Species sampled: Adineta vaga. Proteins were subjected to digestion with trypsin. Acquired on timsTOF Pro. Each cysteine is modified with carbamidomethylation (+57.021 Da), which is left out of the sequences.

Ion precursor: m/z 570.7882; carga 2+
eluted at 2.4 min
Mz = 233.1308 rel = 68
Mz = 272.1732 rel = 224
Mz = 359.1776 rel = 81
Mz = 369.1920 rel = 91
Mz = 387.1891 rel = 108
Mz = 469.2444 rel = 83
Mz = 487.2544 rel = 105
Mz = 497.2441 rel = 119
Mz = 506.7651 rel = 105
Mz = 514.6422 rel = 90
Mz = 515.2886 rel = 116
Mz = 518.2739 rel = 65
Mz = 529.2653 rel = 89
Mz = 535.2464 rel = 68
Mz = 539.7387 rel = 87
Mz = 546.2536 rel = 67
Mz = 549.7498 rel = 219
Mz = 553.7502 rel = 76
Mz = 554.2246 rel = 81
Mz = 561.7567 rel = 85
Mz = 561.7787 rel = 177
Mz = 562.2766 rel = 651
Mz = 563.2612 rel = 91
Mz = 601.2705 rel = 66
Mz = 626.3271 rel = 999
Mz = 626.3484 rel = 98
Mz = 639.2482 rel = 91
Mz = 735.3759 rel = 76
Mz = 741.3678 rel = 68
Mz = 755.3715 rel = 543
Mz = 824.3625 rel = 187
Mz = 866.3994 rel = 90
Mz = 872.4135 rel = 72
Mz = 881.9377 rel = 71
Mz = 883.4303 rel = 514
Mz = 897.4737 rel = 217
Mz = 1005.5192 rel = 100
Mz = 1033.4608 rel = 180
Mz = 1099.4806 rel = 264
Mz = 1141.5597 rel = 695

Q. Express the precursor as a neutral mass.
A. It is 1139.562 Da, since (m/z − 1.00728) × 2 gives that value.

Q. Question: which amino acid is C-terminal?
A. R = arginine.

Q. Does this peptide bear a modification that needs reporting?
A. No.

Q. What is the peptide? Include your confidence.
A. EKQEPQEPR
P(correct): 99%
Also possible: none

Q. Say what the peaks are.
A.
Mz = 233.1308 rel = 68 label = ?
Mz = 272.1732 rel = 224 label = y2
Mz = 359.1776 rel = 81 label = ?
Mz = 369.1920 rel = 91 label = ?
Mz = 387.1891 rel = 108 label = ?
Mz = 469.2444 rel = 83 label = ?
Mz = 487.2544 rel = 105 label = ?
Mz = 497.2441 rel = 119 label = ?
Mz = 506.7651 rel = 105 label = ?
Mz = 514.6422 rel = 90 label = ?
Mz = 515.2886 rel = 116 label = ?
Mz = 518.2739 rel = 65 label = ?
Mz = 529.2653 rel = 89 label = ?
Mz = 535.2464 rel = 68 label = ?
Mz = 539.7387 rel = 87 label = ?
Mz = 546.2536 rel = 67 label = ?
Mz = 549.7498 rel = 219 label = ?
Mz = 553.7502 rel = 76 label = ?
Mz = 554.2246 rel = 81 label = ?
Mz = 561.7567 rel = 85 label = ?
Mz = 561.7787 rel = 177 label = precursor-H2O++
Mz = 562.2766 rel = 651 label = precursor-NH3++
Mz = 563.2612 rel = 91 label = ?
Mz = 601.2705 rel = 66 label = ?
Mz = 626.3271 rel = 999 label = y5
Mz = 626.3484 rel = 98 label = ?
Mz = 639.2482 rel = 91 label = ?
Mz = 735.3759 rel = 76 label = ?
Mz = 741.3678 rel = 68 label = ?
Mz = 755.3715 rel = 543 label = y6
Mz = 824.3625 rel = 187 label = ?
Mz = 866.3994 rel = 90 label = y7-NH3
Mz = 872.4135 rel = 72 label = ?
Mz = 881.9377 rel = 71 label = ?
Mz = 883.4303 rel = 514 label = y7
Mz = 897.4737 rel = 217 label = ?
Mz = 1005.5192 rel = 100 label = ?
Mz = 1033.4608 rel = 180 label = ?
Mz = 1099.4806 rel = 264 label = ?
Mz = 1141.5597 rel = 695 label = ?